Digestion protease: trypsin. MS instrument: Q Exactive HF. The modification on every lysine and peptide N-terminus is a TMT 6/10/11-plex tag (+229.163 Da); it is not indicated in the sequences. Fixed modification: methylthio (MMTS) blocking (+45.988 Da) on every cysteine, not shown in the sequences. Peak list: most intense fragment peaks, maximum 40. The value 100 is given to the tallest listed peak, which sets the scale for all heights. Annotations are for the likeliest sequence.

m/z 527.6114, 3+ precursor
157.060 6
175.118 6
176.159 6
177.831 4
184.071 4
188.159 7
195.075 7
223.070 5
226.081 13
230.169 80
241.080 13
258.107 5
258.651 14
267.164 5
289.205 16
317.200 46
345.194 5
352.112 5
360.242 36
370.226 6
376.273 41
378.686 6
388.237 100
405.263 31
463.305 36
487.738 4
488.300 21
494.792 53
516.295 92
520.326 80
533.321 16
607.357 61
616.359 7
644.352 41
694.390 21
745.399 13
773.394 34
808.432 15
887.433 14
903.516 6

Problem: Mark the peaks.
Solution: y1 +K 376.273, y2 +S 463.305, y3 +G 520.326, y4 +S 607.357, y5 +S 694.390, y6 +N 808.432, b1 +S 317.200, b2 +A 388.237, b3 +Q 516.295, b4 +Q 644.352, b5 +E 773.394, b6 +N 887.433, b2-H2O 370.226, a1 289.205, a2 360.242, a3 488.300, a4 616.359, a5 745.399, int. QE 258.107, whole tag 230.169

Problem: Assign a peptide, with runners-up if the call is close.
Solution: SAQQENSSGSK
How sure: very high

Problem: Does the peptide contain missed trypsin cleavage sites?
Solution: None.

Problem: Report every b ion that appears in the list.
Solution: b1, b2, b3, b4, b5 and b6.

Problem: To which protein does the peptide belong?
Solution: CDKN2A-interacting protein (Cdkn2aip, Q5U2X0, Rattus norvegicus), residues 161 to 171.

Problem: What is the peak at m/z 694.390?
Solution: The ion y5 accounts for m/z 694.390: the last 5 residues (SSGSK), charge 1+.